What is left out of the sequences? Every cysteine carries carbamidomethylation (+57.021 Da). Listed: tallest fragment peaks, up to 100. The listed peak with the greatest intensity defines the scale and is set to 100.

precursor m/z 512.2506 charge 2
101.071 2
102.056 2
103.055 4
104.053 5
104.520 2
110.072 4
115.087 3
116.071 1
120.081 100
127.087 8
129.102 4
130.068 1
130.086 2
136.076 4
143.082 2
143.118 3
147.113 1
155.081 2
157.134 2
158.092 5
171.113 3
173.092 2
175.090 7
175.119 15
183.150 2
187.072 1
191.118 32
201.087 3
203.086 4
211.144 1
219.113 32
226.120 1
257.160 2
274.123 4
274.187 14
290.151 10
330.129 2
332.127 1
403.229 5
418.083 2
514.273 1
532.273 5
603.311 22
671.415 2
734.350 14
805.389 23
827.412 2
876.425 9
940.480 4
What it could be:
#1 FAAMAEEVR	confident
Modified residues: none
Precursor mass error: +1.1 ppm
Intensity explained: 85%
Backbone bonds with an ion: 8 of 8
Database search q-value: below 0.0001
From protein: Hydantoinase B/oxoprolinase (L490_2794, A0ABR4RJK1)
Position in protein: 394-402
Organism: Bordetella bronchiseptica
Neutral mass: 1022.487 Da
Assigned peaks: 175.119: y1+ +R | 274.187: y2+ +V | 403.229: y3+ +E | 532.273: y4+ +E | 603.311: y5+ +A | 734.350: y6+ +M | 805.389: y7+ +A | 876.425: y8+ +A | 219.113: b2+ +FA | 290.151: b3+ +A | 158.092: y1-NH3+ | 257.160: y2-NH3+ | 191.118: a2+ | 115.087: AA-CO internal | 143.082: AA internal | 173.092: AE-CO internal | 175.090: AM-CO internal | 201.087: AE internal | 203.086: AM internal | 274.123: AAM internal | 330.129: AEE internal | 332.127: MAE internal | 102.056: imm. E | 104.053: imm. M | 120.081: imm. F

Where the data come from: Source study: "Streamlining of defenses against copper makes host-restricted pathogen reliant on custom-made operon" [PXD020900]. Sample organism: Bordetella bronchiseptica. Sample conditions: material: cells; medium: Stainer-Scholte medium. Protease used: trypsin. Acquisition instrument: Q Exactive.